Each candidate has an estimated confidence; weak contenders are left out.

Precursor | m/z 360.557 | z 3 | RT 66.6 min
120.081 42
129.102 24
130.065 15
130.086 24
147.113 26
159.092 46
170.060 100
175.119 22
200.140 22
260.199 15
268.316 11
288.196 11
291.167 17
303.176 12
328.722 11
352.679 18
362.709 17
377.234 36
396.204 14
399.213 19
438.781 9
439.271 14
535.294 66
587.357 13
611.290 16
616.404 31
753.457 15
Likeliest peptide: VNIHAIATLK - 99%
Elemental formula: C49H86N14O13; Calculated monoisotopic mass: 1078.6499 Da; Intensity explained: 36%; Bonds covered: 5 of 9; Source protein: Leucine-rich repeat-containing protein 40 (Lrrc40, Q9CRC8); Location: 393-402; Species: Mus musculus; Residues the ladder does not order: V1-I3, I6-T8
Ion assignments:
* 535.29 = b5
* 377.23 = y7^2
* 616.40 = y6
* 147.11 = y1
* 129.10 = y1-H2O
* 130.09 = y1-NH3
* 753.46 = y7
* 260.20 = y2

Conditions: Taxon: Mus musculus. Protease used: trypsin. Setup: Orbitrap Exploris 480, HCD.